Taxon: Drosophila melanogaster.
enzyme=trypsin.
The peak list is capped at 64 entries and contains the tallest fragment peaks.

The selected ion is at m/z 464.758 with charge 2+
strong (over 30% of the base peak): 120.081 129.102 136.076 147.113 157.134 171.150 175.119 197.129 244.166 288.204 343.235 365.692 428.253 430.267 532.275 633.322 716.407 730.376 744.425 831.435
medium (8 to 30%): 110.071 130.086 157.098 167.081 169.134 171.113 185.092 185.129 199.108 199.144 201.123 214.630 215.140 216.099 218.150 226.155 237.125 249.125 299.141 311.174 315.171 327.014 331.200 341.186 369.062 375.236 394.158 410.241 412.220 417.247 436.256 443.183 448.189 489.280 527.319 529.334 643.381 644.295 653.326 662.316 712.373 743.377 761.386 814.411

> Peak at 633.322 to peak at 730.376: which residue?
The difference is 97.054, which corresponds to proline (P), residue mass 97.053.

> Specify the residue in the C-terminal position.
It is arginine (R).

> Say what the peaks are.
175.119 (y1), 288.204 (y2), 417.247 (y3), 532.275 (y4), 633.322 (y5), 730.376 (y6), 365.692 (y6++), 199.144 (b2), 171.150 (a2)

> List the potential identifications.
VVPTDELR
How sure: secure, 99%
Also possible: none

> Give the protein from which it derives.
RE18169p (Dmel\CG12576, Q9VR57), residues 53 to 60.

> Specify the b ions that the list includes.
b2.

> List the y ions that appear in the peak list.
y1, y2, y3, y4, y5 and y6.

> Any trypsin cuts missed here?
No, none.